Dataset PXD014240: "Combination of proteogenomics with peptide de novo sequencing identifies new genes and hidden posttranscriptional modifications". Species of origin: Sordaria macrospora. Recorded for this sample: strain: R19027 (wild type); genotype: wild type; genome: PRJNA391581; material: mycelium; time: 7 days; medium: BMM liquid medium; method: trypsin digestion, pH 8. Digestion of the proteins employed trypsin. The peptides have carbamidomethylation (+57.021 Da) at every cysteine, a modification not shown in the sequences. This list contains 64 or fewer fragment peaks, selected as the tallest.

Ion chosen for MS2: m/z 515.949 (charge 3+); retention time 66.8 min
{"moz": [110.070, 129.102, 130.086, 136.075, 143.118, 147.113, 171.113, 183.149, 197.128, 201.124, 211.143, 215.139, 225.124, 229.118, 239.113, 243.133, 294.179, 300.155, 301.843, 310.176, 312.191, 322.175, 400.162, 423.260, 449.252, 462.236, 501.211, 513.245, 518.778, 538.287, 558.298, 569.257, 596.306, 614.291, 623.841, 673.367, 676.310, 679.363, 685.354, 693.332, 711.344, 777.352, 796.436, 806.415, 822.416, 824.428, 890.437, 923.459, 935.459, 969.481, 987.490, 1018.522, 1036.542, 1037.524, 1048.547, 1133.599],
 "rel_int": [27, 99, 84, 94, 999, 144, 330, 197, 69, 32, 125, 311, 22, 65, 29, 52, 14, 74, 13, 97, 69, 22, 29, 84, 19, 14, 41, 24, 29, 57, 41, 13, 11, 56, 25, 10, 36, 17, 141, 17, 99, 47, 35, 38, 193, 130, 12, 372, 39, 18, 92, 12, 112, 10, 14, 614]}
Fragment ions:
| m/z | ion |
|---|---|
| 147.113 | y1 |
| 310.176 | y2 |
| 423.260 | y3 |
| 538.287 | y4 |
| 685.354 | y5 |
| 822.416 | y6 |
| 923.459 | y7 |
| 462.236 | y7++ |
| 1036.542 | y8 |
| 518.778 | y8++ |
| 1133.599 | y9 |
| 623.841 | y10++ |
| 171.113 | b2 |
| 300.155 | b3 |
| 129.102 | y1-H2O |
| 130.086 | y1-NH3 |
| 558.298 | y9-H2O++ |
| 679.363 | y11-H2O++ |
| 143.118 | a2 |
| 183.149 | LP-CO internal |
| 197.128 | LT-H2O internal |
| 201.124 | VE-CO internal |
| 211.143 | LP internal |
| 215.139 | LT internal |
| 225.124 | EL-H2O internal |
| 229.118 | VE internal |
| 239.113 | TH internal |
| 243.133 | EL internal |
| 294.179 | PLT-H2O internal |
| 312.191 | PLT internal |
| 400.162 | HFD internal |
| 449.252 | PLTH internal |
| 501.211 | THFD internal |
| 513.245 | HFDL internal |
| 711.344 | PLTHFD internal |
| 110.070 | imm(H) |
| 136.075 | imm(Y) |
Interpretation: AVELPLTHFDLYK
P(correct): 0.99
Mods: none
Chemical formula: C74H112N16O20
Protein's organism: Sordaria macrospora
Neutral mass: 1544.825 Da
Cleavage: one end was not made by the enzyme
Order not shown by the fragments: A1-V2